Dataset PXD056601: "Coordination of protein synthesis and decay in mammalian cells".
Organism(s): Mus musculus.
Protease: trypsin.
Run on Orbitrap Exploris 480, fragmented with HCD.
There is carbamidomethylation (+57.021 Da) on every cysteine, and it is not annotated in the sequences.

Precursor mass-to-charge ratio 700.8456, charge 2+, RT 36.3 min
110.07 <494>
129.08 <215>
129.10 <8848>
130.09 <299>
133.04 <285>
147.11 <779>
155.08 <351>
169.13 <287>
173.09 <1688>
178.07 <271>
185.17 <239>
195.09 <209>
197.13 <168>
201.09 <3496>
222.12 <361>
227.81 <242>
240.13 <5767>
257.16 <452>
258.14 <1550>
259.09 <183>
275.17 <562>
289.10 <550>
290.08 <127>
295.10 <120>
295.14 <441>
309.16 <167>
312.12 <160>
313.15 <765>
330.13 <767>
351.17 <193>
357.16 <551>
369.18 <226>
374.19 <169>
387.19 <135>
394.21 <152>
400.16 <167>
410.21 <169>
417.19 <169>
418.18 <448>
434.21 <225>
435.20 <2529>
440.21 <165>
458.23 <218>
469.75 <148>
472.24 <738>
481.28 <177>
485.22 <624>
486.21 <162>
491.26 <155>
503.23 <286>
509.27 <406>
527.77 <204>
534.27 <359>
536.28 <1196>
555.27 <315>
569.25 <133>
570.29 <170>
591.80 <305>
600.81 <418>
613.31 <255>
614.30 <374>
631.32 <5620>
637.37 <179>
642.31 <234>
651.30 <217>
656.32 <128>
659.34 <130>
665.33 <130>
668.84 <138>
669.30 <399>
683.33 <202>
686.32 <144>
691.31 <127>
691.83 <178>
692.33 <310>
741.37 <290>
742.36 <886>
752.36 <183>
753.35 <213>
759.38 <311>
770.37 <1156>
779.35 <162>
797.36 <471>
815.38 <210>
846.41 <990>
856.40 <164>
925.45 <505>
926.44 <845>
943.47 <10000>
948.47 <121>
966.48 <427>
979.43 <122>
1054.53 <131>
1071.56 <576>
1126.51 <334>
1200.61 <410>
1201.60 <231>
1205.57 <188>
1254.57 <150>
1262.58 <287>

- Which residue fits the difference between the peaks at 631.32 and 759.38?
  Gap 128.06: glutamine (Q), residue mass 128.06.

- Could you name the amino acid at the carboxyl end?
  Lysine, symbol K.

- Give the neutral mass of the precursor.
  1399.677 Da, found by subtracting 1.00728 from the m/z and multiplying the difference by 2.

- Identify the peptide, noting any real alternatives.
    AEEKPSQPVCQK	99%

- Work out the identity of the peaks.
  943.47 y8
129.10 y1-H2O
631.32 y5
201.09 b2
435.20 y3
173.09 a2
258.14 y2-NH3
536.28 y9(2+)
770.37 b7
846.41 y7
742.36 y6-NH3
926.44 y8-NH3
147.11 y1
330.13 b3
313.15 int. PSQ
472.24 y8(2+)
485.22 int. QPVC
1071.56 y9
275.17 y2
357.16 int. PVC
289.10 int. CQ
925.45 y8-H2O
257.16 y2-H2O
418.18 y3-NH3
295.14 int. PSQ-H2O
966.48 b9
600.81 y10(2+)
1200.61 y10
509.27 int. PSQPV
669.30 int. PSQPVC
614.30 y5-NH3
534.27 y4
1126.51 b10
555.27 b5
759.38 y6
692.33 p-NH3(2+)
591.80 y10-H2O(2+)
130.09 y1-NH3
169.13 int. PV-CO
133.04 imm C(cam)
642.31 b6
369.18 int. EEK-H2O
434.21 b8(2+)
458.23 b4
753.35 b7-NH3
527.77 y9-NH3(2+)
259.09 int. EE
752.36 b7-H2O
691.83 p-H2O(2+)
410.21 int. PSQP
417.19 y3-H2O
197.13 int. PV
440.21 b4-H2O
312.12 b3-H2O
1254.57 b11
387.19 int. EEK
1054.53 y9-NH3
665.33 y11(2+)
656.32 y11-H2O(2+)
948.47 b9-H2O

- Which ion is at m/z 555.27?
  Assignment for m/z 555.27: b5, i.e. the first 5 residues (AEEKP), charge 1+.

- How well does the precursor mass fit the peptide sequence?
  m/z (calc) = 700.8456; error = +0.1 ppm.